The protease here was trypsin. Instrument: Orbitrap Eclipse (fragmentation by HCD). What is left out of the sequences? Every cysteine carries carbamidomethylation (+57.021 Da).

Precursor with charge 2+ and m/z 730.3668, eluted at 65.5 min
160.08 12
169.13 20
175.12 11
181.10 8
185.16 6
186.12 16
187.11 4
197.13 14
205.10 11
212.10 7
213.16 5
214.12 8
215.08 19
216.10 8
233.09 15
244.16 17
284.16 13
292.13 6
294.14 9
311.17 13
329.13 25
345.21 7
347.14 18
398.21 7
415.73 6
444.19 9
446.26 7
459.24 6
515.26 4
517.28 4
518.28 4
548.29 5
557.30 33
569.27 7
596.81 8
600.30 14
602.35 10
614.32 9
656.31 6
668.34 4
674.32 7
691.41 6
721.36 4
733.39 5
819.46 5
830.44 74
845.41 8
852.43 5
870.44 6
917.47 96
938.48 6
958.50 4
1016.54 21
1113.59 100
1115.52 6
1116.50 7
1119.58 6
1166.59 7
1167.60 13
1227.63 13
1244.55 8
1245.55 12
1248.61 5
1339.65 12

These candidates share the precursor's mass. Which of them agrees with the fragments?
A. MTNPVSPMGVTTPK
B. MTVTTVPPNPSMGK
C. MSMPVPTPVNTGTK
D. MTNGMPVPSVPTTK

MTNPVSPMGVTTPK, labeled A.

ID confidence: firm
Assigned peaks: int. PV-CO 169.13 | int. VS 187.11 | int. PV 197.13 | a2 205.10 | int. NP 212.10 | b2-H2O 215.08 | int. TN 216.10 | b2 233.09 | y2 244.16 | int. PVS 284.16 | int. NPV 311.17 | b3-H2O 329.13 | y3 345.21 | b3 347.14 | y8++ 415.73 | b4 444.19 | y4 446.26 | y9++ 459.24 | y11-H2O++ 548.29 | y11++ 557.30 | int. PVSPMG 569.27 | y6 602.35 | y12++ 614.32 | p-H2O++ 721.36 | y7 733.39 | y8 830.44 | y9 917.47 | y10 1016.54 | y11 1113.59 | b11 1115.52 | y12 1227.63